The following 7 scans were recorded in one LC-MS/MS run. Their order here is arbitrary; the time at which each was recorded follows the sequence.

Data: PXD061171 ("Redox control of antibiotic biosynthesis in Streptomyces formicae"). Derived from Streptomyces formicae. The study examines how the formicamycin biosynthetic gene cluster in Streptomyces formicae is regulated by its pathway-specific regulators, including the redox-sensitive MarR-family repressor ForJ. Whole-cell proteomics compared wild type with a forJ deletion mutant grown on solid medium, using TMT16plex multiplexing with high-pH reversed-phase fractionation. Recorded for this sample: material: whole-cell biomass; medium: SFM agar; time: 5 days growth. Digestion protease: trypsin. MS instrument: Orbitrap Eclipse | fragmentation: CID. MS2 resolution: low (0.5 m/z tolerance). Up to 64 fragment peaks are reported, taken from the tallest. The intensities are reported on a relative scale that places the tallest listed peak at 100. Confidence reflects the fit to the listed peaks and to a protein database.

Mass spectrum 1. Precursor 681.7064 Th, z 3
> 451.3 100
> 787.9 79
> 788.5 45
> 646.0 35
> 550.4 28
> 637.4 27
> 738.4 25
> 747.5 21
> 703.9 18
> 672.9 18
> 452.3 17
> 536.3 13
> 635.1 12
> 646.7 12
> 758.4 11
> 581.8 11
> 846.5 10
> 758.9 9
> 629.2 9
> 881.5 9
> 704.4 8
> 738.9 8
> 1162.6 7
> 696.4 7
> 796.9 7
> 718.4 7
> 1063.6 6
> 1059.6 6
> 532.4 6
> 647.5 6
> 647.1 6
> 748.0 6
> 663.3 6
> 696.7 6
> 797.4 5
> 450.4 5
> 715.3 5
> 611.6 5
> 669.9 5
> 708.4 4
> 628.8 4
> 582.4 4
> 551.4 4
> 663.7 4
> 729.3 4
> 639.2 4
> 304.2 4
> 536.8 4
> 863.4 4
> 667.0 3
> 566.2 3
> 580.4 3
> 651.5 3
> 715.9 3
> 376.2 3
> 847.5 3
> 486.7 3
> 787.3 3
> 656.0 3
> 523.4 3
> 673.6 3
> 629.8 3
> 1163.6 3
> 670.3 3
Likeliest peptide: (+304.21)-ATGLAQGC(+57.02)VDESVK(+304.21) (confidence 99%)
Marked peaks: y1 451.3; y2 550.4; y3 637.4; y5 881.5; y9^2 663.3; b1 376.2; b5 718.4; b6 846.5; b8 1063.6; b9 1162.6; b9^2 581.8; b11^2 703.9; b12^2 747.5; b12-H2O^2 738.4; b13-H2O^2 787.9; y2 M+1 551.4; b6 M+1 847.5; b9 M+1 1163.6
Elution time: 60.1 minutes

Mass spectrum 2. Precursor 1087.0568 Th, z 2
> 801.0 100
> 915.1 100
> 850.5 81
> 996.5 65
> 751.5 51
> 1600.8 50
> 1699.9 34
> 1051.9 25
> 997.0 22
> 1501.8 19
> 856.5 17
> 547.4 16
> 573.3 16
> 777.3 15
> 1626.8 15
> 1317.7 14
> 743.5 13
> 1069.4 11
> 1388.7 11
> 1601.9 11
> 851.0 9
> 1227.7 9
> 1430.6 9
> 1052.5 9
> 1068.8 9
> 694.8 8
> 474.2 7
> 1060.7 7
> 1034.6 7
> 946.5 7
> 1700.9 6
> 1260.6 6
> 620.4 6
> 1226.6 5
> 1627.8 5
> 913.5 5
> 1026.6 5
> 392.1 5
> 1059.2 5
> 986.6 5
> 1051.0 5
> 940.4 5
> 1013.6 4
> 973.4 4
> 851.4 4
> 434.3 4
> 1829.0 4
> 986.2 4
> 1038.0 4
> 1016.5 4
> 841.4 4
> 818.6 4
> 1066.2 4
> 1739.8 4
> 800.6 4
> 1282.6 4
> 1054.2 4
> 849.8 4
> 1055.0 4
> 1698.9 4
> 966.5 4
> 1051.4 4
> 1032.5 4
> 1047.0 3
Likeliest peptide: (+304.21)-EIPVIC(+57.02)DEQLVVEYY (confidence 99%)
Marked peaks: y3 474.2; y4 573.3; y7 913.5; y10 1317.7; y11 1430.6; y13 1626.8; y14 1739.8; b1 434.3; b2 547.4; b4 743.5; b5 856.5; b6 1016.5; b8 1260.6; b9 1388.7; b10 1501.8; b11 1600.8; b12 1699.9; b13 1829.0; b11 M+1 1601.9; y13 M+1 1627.8; b12 M+1 1700.9
Elution time: 99.4 minutes

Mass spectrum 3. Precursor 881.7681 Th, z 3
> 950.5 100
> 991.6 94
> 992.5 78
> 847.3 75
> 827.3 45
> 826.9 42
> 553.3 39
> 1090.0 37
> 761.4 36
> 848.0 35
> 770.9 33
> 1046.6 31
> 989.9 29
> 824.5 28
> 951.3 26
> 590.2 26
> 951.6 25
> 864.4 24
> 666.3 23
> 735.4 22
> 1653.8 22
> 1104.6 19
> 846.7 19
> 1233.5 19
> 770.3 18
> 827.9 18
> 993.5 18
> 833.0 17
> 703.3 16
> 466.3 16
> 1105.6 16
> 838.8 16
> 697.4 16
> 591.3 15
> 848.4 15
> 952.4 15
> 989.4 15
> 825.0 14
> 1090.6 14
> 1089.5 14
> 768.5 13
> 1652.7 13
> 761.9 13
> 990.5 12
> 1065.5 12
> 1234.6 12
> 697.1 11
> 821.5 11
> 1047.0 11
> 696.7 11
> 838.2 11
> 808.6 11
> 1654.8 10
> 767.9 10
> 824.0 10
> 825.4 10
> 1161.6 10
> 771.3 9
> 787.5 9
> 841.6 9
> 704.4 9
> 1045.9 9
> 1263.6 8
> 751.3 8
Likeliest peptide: (+304.21)-VGEC(+57.02)AEPDTFELPEVLSGSFR (confidence 99%)
Marked peaks: y4 466.3; y5 553.3; y6 666.3; y9 991.6; y10 1104.6; y11 1233.5; y15^2 847.3; b3 590.2; b5 821.5; b6 950.5; b9 1263.6; b11^2 770.3; b12 1652.7; b12^2 827.3; b15^2 989.9; b16^2 1045.9; b17^2 1090.0; b19^2 1161.6; b11-H2O^2 761.4; b6 M+1 951.3; y10 M+1 1105.6; y11 M+1 1234.6
Elution time: 98.2 minutes

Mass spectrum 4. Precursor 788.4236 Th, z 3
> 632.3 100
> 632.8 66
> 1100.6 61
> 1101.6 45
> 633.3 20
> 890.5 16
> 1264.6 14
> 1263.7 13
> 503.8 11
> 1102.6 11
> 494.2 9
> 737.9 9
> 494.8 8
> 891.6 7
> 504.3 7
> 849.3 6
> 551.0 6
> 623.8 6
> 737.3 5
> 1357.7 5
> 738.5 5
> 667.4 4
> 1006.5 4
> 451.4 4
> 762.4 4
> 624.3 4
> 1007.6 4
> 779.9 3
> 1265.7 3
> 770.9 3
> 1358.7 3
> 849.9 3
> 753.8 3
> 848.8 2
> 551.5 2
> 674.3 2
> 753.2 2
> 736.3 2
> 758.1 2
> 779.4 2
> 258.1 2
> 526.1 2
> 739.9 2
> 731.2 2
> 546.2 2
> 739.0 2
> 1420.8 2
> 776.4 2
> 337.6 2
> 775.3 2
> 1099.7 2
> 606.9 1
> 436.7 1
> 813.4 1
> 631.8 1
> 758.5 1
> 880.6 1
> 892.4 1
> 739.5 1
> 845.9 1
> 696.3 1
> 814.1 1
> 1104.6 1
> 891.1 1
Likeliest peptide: (+304.21)-AAVQTDPIPC(+57.02)PGNASEK(+304.21) (confidence 99%)
Marked peaks: y1 451.4; y3 667.4; y7 1006.5; y7^2 503.8; y9 1263.7; y9^2 632.3; y11^2 737.9; b6 890.5; b7^2 494.2; b8 1100.6; b8^2 551.0; b10 1357.7; y7 M+1 1007.6; b8 M+1 1101.6
Elution time: 61.8 minutes

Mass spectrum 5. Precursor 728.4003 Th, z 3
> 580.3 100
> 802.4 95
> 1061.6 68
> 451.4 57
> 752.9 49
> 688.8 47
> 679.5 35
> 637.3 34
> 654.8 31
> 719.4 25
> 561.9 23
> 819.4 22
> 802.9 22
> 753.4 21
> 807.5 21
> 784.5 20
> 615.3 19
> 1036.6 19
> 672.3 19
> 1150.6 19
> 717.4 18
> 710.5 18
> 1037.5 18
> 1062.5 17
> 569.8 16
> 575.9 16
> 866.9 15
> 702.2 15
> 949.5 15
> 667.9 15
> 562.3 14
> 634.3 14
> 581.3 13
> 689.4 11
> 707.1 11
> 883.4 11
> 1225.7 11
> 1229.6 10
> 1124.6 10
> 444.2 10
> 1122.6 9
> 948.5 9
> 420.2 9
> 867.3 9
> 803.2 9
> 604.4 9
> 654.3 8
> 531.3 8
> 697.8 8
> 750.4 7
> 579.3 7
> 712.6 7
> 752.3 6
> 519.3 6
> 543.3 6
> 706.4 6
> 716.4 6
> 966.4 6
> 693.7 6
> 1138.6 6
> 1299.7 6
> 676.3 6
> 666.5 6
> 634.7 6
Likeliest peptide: (+304.21)-AGDDLGDLPAFGAVEK(+304.21) (confidence 99%)
Marked peaks: y1 451.4; y2 580.3; y3 679.5; y4 750.4; y5 807.5; y8 1122.6; y8^2 561.9; b7 948.5; b8 1061.6; b8^2 531.3; b10 1229.6; b10^2 615.3; b11^2 688.8; b12^2 717.4; b13^2 752.9; b14^2 802.4; b15^2 or y14-H2O^2 866.9; y2 M+1 581.3; b8 M+1 1062.5
Elution time: 86.0 minutes

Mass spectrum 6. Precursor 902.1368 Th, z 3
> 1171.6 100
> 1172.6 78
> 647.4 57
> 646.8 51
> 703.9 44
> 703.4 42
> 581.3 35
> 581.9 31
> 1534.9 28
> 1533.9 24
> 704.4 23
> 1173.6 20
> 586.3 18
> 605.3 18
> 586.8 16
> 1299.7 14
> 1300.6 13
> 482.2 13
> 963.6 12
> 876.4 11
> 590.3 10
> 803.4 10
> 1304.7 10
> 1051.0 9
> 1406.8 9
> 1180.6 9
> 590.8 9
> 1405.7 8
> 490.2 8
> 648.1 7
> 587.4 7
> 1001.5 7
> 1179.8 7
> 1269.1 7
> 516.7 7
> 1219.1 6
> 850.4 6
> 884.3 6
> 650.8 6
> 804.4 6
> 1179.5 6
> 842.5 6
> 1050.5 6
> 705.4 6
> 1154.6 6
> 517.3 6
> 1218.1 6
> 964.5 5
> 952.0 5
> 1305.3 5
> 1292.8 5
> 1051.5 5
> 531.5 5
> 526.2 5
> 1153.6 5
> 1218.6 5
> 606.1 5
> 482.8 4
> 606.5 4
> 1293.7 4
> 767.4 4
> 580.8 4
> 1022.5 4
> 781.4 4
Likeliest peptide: (+304.21)-STIDELSELLQPGDVVVDGGNSR (confidence 99%)
Marked peaks: y5 490.2; y6 605.3; y7 704.4; y8 803.4; y12 1171.6; y12^2 586.3; y13 1299.7; b5 850.4; b6 963.6; b8^2 590.3; b9 1292.8; b9^2 646.8; b10 1405.7; b11 1533.9; b11^2 767.4; b17^2 1051.0; y12-H2O 1153.6; y12-NH3 1154.6; b4-H2O or b10^2 703.4; y6 M+1 606.1; y7 M+1 705.4; y8 M+1 804.4; b6 M+1 964.5; y12 M+1 1172.6; b9 M+1 1293.7; y13 M+1 1300.6; b11 M+1 1534.9
Elution time: 98.2 minutes

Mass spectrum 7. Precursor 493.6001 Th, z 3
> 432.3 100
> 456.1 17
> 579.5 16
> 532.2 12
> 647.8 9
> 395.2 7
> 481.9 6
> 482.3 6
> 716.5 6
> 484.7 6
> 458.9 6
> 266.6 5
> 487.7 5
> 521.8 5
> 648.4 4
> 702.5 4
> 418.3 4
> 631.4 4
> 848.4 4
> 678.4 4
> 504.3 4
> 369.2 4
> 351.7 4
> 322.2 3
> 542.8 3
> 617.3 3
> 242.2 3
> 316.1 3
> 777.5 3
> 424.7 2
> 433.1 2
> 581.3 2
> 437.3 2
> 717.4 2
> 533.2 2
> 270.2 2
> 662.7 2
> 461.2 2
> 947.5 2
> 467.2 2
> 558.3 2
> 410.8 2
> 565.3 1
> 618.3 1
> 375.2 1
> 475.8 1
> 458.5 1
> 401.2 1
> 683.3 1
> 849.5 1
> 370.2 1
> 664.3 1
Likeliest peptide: LAHDGALVAVHYGR (confidence 99%)
Marked peaks: y3 395.2; y4 532.2; y5 631.4; y6 702.5; y10^2 521.8; y11^2 579.5; y12^2 647.8; y12^3 432.3; y13^3 456.1; b3 322.2; b4 437.3; b6 565.3; b7 678.4; b8 777.5; b9 848.4; b9^2 424.7; b11^2 542.8; y4 M+1 533.2; b9 M+1 849.5
Elution time: 46.5 minutes